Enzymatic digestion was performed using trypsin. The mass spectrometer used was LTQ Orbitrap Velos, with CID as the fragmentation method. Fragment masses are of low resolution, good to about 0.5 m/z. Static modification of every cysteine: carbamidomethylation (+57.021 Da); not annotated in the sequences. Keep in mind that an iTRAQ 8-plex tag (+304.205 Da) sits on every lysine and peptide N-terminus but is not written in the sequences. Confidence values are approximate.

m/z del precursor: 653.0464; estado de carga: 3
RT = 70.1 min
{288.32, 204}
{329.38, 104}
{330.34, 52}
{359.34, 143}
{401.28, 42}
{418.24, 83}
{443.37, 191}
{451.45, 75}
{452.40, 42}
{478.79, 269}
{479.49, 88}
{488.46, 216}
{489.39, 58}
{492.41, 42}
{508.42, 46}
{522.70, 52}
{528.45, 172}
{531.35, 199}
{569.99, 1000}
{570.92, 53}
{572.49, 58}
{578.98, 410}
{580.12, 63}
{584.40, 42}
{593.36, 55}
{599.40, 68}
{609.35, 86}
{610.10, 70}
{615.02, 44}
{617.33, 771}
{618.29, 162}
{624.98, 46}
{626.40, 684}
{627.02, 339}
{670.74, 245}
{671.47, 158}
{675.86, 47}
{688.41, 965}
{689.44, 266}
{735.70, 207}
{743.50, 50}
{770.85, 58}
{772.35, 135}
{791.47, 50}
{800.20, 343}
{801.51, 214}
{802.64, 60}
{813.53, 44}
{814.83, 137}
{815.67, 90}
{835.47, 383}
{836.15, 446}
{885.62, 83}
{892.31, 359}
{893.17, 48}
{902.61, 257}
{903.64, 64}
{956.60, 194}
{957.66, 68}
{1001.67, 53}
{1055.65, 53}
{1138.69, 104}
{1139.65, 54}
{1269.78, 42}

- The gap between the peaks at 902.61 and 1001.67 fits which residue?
  The two peaks differ by 99.06; this matches valine (V), residue mass 99.07.

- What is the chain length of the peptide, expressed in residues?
  The peptide has 16 residues.

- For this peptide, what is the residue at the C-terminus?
  R, arginine.

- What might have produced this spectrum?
  LAGPELAVTLAEEALR (confidence 99%)

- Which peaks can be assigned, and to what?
  288.32: y2, 359.34: y3, 401.28: y7++, 418.24: b1, 488.46: y4, 492.41: y9-H2O++, 528.45: b3-H2O or b8++, 569.99: b9-H2O++, 578.98: b9++, 584.40: y11-H2O++, 593.36: y11++, 599.40: y5-H2O, 617.33: y5, 618.29: y5 isotope, 626.40: b10-H2O++, 688.41: y6, 689.44: y6 isotope, 735.70: b12++, 800.20: b13++, 801.51: y7, 802.64: y7 isotope, 835.47: b14++, 885.62: b6, 892.31: b15++, 902.61: y8, 903.64: y8 isotope, 956.60: b7, 957.66: b7 isotope, 1001.67: y9, 1138.69: b9-H2O, 1139.65: b9-H2O isotope, 1269.78: b10